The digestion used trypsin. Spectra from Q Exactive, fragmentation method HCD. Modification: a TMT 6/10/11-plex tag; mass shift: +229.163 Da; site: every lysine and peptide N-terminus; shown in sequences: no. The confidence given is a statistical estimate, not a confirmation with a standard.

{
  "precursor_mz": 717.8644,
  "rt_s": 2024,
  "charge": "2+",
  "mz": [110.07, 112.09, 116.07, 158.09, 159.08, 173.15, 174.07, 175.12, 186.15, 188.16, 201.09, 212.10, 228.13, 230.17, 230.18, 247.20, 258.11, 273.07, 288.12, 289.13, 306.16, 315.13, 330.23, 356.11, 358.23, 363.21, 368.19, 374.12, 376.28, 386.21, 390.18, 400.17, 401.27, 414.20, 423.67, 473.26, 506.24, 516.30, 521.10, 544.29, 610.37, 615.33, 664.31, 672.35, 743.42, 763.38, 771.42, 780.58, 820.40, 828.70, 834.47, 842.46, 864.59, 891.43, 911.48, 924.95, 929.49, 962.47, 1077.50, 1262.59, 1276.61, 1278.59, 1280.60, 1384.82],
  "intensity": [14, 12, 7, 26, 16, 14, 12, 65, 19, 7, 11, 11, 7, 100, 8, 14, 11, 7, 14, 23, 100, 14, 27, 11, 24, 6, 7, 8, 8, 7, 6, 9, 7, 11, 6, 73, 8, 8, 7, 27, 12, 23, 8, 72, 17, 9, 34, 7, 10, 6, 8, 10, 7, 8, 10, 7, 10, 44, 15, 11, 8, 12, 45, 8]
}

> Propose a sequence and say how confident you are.
QDAAGVASAEMR
Reliability: 0.99

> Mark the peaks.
{"y1": 175.12, "y2": 306.16, "y4": 506.24, "y6": 664.31, "y7": 763.38, "y8": 820.40, "y9": 891.43, "y10": 962.47, "y11": 1077.50, "b1": 358.23, "b2": 473.26, "b3": 544.29, "b4": 615.33, "b5": 672.35, "b6": 771.42, "b7": 842.46, "b8": 929.49, "y1-NH3": 158.09, "y2-NH3": 289.13, "b8-H2O": 911.48, "a1": 330.23, "a3": 516.30, "a6": 743.42, "internal AS": 159.08, "internal AE": 201.09, "internal AGV": 228.13, "internal DAA": 258.11, "internal SAE": 288.12, "internal DAAG": 315.13, "immonium R-NH3": 112.09, "tag ion": 230.17}

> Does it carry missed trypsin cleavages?
The peptide contains none.

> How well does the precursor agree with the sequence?
Calculation gives m/z 717.8641, hence an error of +0.5 ppm.